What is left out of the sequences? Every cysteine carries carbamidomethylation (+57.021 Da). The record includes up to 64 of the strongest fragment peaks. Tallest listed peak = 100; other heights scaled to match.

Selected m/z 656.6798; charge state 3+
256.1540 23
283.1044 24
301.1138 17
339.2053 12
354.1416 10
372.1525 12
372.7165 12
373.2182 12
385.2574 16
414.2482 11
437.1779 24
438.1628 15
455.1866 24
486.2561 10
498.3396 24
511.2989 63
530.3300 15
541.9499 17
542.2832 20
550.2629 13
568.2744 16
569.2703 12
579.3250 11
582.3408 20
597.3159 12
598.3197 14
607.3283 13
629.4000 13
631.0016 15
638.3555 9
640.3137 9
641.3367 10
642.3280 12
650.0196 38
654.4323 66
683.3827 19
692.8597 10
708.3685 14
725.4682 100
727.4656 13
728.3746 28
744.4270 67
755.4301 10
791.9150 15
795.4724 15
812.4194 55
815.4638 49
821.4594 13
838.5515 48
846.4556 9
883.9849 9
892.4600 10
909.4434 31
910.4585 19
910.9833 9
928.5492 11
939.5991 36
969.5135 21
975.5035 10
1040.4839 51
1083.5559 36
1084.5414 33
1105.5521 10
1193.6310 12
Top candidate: AIGVHN[Deamidated]ATSGMLADVIQAAK - 40%; alternatively AIGVHN[Deamidated]ATSGMIADVIQAAK - 40%; alternatively something else - 20%
Fragment assignments for the leading candidate:
m/z 372.72: y7++
m/z 530.33: y5
m/z 629.40: y6
m/z 744.43: y7
m/z 815.46: y8
m/z 892.46: y18++
m/z 909.44: b10
m/z 928.55: y9
m/z 1040.48: b11

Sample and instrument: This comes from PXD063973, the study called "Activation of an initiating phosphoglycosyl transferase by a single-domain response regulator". Material from Myxococcus xanthus DK 1622 was analysed. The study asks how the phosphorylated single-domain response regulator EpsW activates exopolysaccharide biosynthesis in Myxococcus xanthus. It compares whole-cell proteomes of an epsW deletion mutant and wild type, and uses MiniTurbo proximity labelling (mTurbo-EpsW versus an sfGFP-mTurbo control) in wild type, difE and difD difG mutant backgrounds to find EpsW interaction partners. The sample: strain: DK1622 background; material: cells. Enzyme: trypsin. For these measurements the instrument was Orbitrap Exploris 480 and fragmentation was done by HCD.